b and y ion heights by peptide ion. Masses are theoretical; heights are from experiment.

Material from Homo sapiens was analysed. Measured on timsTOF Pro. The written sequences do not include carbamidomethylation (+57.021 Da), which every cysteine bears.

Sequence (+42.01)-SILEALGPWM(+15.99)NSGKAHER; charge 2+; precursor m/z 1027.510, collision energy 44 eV
356.218 100 b3
485.261 48 b4
669.382 64 b6
726.403 10 b7
898.449 44 y8
1328.616 41 y11

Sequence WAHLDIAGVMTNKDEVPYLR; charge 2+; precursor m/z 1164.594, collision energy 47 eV
395.183 93 b3
508.267 62 b4
548.319 54 y4
623.294 13 b5
647.388 47 y5
776.430 70 y6
807.415 100 b7
864.436 34 b8
891.457 28 y7
963.505 78 b9
1019.552 71 y8
1094.545 57 b10
1234.643 75 y10
1365.683 30 y11

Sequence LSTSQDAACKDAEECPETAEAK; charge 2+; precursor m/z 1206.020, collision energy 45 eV
347.193 100 y3
418.230 64 y4
519.277 79 y5
632.289 70 b6
774.363 14 b8
1034.446 54 y9
1248.552 16 b12

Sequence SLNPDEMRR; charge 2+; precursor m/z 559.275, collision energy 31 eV
315.166 100 b3
412.219 13 b4
462.261 19 y3
527.246 18 b5
591.303 12 y4
706.330 14 y5
803.383 30 y6
917.426 10 y7
943.430 13 b8

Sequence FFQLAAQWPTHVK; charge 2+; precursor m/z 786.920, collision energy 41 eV
295.144 57 b2
383.240 15 y3
423.203 44 b3
484.288 52 y4
536.287 16 b4
581.341 100 y5
607.324 88 b5
678.361 49 b6
767.420 79 y6
806.420 13 b7
895.478 41 y7
966.516 71 y8
1037.553 32 y9
1150.637 16 y10